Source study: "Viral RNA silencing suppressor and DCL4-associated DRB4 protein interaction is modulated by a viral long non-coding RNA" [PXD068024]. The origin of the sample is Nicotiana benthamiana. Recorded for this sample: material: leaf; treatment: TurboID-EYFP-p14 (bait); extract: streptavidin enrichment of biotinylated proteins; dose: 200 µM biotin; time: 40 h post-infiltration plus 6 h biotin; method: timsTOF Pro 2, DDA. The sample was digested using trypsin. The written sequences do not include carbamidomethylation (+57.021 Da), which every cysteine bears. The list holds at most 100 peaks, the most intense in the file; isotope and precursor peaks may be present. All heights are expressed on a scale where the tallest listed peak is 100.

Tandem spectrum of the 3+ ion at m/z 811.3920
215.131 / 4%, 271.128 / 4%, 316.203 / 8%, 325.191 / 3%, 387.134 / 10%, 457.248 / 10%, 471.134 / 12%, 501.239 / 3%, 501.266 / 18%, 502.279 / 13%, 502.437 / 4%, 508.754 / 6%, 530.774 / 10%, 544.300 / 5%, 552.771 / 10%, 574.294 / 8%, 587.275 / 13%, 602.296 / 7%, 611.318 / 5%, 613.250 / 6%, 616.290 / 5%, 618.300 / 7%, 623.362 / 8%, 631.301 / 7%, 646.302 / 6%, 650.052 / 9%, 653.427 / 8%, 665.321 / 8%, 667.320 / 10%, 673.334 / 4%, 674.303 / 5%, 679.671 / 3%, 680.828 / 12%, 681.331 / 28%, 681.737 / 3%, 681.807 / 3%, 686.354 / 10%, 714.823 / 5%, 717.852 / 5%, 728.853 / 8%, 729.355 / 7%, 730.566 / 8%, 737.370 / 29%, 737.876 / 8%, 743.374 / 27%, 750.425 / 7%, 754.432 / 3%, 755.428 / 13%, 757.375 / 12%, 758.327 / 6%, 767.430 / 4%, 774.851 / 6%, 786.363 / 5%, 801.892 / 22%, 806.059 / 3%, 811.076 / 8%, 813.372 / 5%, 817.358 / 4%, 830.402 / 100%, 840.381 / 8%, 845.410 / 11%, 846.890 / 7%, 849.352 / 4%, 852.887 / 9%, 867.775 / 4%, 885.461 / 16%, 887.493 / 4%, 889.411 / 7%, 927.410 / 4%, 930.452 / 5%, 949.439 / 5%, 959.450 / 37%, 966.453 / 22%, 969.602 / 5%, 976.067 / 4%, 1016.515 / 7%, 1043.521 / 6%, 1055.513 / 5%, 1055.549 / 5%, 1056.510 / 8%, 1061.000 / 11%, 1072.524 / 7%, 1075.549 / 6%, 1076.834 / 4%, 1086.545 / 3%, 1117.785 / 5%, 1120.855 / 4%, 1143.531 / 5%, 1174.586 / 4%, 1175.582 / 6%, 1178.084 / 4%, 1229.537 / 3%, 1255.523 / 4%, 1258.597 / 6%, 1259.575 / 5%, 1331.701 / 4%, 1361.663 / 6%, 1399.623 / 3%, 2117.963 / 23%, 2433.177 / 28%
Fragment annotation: 501.266 y5; 686.354 y7 +NA; 743.374 y8 +G; 830.402 y9 +S; 959.450 y10 +E; 1072.524 y11 +L; 1258.597 y13 +GE; 665.321 y14 2+ +A; 544.300 b5; 754.432 b7 +PI; 885.461 b8 +M; 1016.515 b9 +M; 508.754 b9 2+; 1174.586 b11 +SA; 680.828 b13 2+ +GE; 737.370 b14 2+ +L; 801.892 b15 2+ +E; 845.410 b16 2+ +S; 966.453 b19 2+ +GNA; 2117.963 b21 +GE; 1143.531 b23 2+ +PA; 813.372 y9-NH3; 1055.513 y11-NH3; 1399.623 y15-NH3; 728.853 b14-NH3 2+; 325.191 internal INP; 631.301 internal PIMMSA; 729.355 b14-NH3 2+ iso1; 737.876 b14 2+ iso1
Peptide call: KMGINPIMMSAGELESGNAGEPAK
Confidence in the match: very high
Mods: none | Chemical formula: C101H170N28O35S3 | Error: -0.2 ppm | Matched intensity: 46% | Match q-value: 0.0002 | Measured neutral mass: 2431.154 Da | Residues the ladder does not order: K1-N5, P6-I7, G12-E13, N18-A19, G20-E21, P22-A23